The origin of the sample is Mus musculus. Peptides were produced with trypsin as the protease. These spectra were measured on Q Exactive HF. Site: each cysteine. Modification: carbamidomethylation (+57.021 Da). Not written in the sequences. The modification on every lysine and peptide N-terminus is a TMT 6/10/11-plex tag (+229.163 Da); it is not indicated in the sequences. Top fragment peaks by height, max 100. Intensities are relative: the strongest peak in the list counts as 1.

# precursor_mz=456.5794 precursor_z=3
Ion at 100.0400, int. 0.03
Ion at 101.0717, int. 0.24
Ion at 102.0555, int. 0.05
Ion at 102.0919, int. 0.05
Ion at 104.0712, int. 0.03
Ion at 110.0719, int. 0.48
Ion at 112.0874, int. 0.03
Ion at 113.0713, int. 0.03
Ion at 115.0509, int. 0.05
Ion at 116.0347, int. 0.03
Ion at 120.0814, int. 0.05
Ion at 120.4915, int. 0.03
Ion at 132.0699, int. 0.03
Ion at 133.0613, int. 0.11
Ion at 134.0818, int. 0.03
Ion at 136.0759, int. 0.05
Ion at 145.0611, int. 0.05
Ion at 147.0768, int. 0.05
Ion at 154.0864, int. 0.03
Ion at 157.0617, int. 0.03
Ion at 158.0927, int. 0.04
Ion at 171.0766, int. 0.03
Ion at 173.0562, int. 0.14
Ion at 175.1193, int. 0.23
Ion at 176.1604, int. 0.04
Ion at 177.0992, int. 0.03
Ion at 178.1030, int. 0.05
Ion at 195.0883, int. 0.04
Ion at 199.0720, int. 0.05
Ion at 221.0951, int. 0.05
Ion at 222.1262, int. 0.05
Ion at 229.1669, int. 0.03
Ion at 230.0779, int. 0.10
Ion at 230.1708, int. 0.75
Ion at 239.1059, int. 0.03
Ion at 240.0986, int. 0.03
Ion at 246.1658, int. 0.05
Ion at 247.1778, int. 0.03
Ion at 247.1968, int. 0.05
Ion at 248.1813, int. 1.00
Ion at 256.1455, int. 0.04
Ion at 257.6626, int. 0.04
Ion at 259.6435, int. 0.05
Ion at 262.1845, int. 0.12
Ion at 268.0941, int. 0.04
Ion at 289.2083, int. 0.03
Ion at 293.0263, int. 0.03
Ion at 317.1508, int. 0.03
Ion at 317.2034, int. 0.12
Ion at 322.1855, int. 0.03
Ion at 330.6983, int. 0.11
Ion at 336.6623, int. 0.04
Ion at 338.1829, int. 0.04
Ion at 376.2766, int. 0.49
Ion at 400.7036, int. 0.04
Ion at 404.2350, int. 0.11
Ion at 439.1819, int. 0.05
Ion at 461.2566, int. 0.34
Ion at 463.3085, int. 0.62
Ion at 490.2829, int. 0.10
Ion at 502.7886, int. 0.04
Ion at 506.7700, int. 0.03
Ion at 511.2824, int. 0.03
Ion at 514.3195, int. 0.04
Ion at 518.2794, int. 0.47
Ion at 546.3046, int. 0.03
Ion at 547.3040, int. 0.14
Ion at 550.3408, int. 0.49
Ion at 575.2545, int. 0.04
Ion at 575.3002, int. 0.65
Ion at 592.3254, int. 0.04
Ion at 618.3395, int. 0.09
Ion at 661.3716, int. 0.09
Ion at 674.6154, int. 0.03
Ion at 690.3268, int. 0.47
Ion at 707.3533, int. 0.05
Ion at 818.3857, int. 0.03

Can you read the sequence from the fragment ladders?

The precursor appears at m/z 456.5794 with charge 3+; its neutral mass is 1366.716 Da.

y ladder as read from the C-terminus, with water plus a proton (19.018) as the base:
y1 376.2766: +357.2588 = K(+229.16)
y2 463.3085: +87.0319 = S
y3 550.3408: +87.0323 = S
Remaining mass between the last y ion and MH+: 817.38 = a gap, left open

b series, N-terminal residue first, counted from a proton (1.007):
b1 317.2034: +316.1961 = S with the terminal +229.16
b2 404.2350: +87.0316 = S
b3 461.2566: +57.0216 = G
b4 518.2794: +57.0228 = G
b5 575.3002: +57.0208 = G
b6 690.3268: +115.0266 = D
b7 818.3857: +128.0589 = Q
What is left from the last b ion to MH+ less water: 531.33 = a gap, left open

Record: peptide SSGGGDQSSK, matched; mass 1366.709 Da, calculated.

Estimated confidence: 99%
Interpreted peaks: 101.0717 = immonium Q, 115.0509 = internal GG, 145.0611 = internal SG, 173.0562 = internal GD, 230.0779 = internal GGD, 230.1708 = whole tag, 289.2083 = a1, 317.2034 = b1, 330.6983 = y4-H2O 2+, 376.2766 = y1, 404.2350 = b2, 461.2566 = b3, 463.3085 = y2, 490.2829 = a4, 518.2794 = b4, 547.3040 = a5, 550.3408 = y3, 575.3002 = b5, 661.3716 = y4-NH3, 690.3268 = b6, 818.3857 = b7